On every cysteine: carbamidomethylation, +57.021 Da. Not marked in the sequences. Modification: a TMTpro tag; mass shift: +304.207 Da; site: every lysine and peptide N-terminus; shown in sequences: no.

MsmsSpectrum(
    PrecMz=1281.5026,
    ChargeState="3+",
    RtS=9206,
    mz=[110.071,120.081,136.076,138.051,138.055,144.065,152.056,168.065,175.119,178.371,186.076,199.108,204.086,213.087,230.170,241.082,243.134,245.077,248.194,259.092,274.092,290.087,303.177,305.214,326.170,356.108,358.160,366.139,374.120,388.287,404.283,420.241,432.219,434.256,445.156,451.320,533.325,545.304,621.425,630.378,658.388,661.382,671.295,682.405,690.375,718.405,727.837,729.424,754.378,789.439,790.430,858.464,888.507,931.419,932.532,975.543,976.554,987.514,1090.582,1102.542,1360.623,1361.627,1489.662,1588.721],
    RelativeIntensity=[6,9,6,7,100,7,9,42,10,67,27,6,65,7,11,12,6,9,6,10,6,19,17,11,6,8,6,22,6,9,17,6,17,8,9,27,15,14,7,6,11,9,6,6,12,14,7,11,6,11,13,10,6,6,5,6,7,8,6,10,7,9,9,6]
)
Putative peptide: VEQES[Phospho]S[Phospho]S[Phospho]DDNLEDFDVEEEDEEALIEQR (probable)
Modifications: phosphorylation on S5, phosphorylation on S6 and phosphorylation on S7
Formula: C142[13C]7H232N35[15N]2O75P3
Precursor error: -0.2 ppm
Matched intensity: 28%
Backbone bonds with an ion: 16 of 27
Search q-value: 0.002
Assignments: y(1) at 175.12 | y(2) at 303.18 | y(3) at 432.22 | y(4) at 545.30 | y(5) at 658.39 | y(6) at 729.42 | y(7) at 858.46 | y(8) at 987.51 | y(9) at 1102.54 | y(11) at 1360.62 | y(12) at 1489.66 | y(13) at 1588.72 | b(1) at 404.28 | b(2) at 533.33 | b(3) at 661.38 | b(4) at 790.43 | internal-EED-H2O at 356.11 | internal-LED at 358.16 | internal-EED at 374.12 | internal-DEEA at 445.16 | immonium F at 120.08 | tag ion at 305.21 | y(11) isotope at 1361.63

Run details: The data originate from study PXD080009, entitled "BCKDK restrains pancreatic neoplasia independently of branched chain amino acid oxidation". Taxonomy: Mus musculus. The sample: material: pancreas tissue; extract: phosphopeptide enrichment (Fe-NTA). Proteins were proteolysed with trypsin. Data were collected with HCD fragmentation on Orbitrap Fusion Lumos.